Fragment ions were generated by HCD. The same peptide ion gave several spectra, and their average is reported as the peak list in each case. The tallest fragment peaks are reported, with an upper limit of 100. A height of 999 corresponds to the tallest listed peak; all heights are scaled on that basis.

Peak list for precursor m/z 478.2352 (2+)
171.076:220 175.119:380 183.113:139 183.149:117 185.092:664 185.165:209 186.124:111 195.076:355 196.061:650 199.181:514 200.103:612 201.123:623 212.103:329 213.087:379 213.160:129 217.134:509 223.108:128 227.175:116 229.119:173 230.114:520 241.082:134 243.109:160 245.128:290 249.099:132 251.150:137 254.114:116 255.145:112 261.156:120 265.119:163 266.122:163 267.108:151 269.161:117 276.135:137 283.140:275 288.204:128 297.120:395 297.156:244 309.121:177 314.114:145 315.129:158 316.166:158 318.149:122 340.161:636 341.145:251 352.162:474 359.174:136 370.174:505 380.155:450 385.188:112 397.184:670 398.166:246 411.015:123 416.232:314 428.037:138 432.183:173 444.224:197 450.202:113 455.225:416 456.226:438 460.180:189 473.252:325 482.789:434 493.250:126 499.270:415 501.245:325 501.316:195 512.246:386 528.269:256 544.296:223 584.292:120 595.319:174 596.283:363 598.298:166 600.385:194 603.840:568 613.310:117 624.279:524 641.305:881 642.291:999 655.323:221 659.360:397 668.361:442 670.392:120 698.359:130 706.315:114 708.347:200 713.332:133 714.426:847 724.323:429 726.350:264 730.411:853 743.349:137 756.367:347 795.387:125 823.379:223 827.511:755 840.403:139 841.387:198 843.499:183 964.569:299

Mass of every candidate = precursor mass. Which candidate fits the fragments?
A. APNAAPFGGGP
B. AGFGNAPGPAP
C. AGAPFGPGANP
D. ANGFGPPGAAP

Answer: C, AGAPFGPGANP. Per candidate, the matched b and y ions number 4 for A, 2 for B, 12 for C and 3 for D.

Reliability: 99%
Fragment assignments: 230.11 = y2+ +NP; 455.23 = y5+ +PGA; 512.25 = y6+ +G; 756.37 = y8+ +PF; 200.10 = b3+ +AGA; 297.16 = b4+ +P; 444.22 = b5+ +F; 501.25 = b6+ +G; 598.30 = b7+ +P; 655.32 = b8+ +G; 726.35 = b9+ +A; 840.40 = b10+ +N; 212.10 = y2-H2O+; 213.09 = y2-NH3+; 283.14 = y3-H2O+; 340.16 = y4-H2O+; 341.15 = y4-NH3+; 642.29 = y7-NH3+; 708.35 = b9-H2O+; 823.38 = b10-NH3+; 269.16 = a4+; 416.23 = a5+; 473.25 = a6+; 698.36 = a9+